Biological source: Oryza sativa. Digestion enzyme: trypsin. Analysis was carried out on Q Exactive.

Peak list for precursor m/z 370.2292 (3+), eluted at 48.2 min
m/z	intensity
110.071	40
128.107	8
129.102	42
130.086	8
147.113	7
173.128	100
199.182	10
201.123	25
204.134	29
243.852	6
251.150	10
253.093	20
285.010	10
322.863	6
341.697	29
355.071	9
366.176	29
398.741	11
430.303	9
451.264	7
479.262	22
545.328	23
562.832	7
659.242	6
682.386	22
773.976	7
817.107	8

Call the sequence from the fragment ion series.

Precursor m/z = 370.2292, charge = 3+, neutral mass = 1107.666 Da.

y-ion series, C-terminus onward, starting at 19.018 (water plus a proton):
y1 147.113: +128.095 = K
y2 204.134: +57.021 = G
y4 430.303: +226.169 = a mass that would fit L/I + L/I
y5 545.328: +115.025 = D
y6 682.386: +137.058 = H
Between the last y ion and the whole peptide (MH+): 426.29 = an open gap

Together the steps give {426.29}HD{226.169}GK, with each open stretch written as its mass.

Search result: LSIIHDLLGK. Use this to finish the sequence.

- LSII: calculated 426.284, observed 426.29
- LL: calculated 226.168, observed 226.169
Calculated mass 1107.665 Da; observed 1107.666 Da.

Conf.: 0.99
Explained peaks:
110.071 → imm. H
129.102 → y1-H2O
130.086 → y1-NH3
147.113 → y1
173.128 → a2
201.123 → b2
204.134 → y2
251.150 → internal-IH
253.093 → internal-HD
341.697 → y6(2+)
366.176 → internal-IHD
430.303 → y4
451.264 → internal-SIIH
479.262 → internal-IIHD
545.328 → y5
682.386 → y6